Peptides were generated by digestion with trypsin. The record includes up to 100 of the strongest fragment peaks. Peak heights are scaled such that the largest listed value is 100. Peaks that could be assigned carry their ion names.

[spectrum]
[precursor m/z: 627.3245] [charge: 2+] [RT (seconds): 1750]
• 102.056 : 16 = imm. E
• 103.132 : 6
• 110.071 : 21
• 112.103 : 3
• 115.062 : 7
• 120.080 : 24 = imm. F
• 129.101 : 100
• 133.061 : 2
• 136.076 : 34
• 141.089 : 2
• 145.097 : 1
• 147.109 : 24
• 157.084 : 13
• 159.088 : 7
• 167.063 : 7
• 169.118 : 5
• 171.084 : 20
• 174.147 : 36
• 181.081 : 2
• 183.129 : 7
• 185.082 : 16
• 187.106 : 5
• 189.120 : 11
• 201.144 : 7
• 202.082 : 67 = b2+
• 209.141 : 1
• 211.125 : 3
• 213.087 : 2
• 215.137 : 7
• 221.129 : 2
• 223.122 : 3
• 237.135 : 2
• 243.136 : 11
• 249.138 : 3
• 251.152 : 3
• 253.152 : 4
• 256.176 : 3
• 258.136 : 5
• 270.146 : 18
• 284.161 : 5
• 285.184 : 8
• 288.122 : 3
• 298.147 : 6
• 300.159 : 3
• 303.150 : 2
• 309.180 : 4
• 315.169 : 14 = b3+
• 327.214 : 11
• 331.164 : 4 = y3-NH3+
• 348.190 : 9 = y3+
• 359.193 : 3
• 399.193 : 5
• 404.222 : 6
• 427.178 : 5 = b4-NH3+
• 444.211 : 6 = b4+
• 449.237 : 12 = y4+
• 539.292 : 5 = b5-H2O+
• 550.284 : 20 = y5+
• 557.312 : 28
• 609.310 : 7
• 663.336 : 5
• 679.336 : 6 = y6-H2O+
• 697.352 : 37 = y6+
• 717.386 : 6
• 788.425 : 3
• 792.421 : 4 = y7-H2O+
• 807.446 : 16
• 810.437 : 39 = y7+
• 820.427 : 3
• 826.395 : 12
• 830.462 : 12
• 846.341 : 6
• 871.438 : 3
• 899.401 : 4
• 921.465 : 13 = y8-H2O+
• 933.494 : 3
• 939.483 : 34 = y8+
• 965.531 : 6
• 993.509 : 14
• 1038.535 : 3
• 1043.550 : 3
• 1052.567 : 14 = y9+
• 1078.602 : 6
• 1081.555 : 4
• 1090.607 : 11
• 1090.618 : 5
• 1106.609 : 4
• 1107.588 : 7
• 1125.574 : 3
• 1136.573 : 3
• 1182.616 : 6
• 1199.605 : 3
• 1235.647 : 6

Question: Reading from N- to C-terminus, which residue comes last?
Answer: It is lysine (K).

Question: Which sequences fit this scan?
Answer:
#1 SNIELFTTNSK [almost certain, 99%]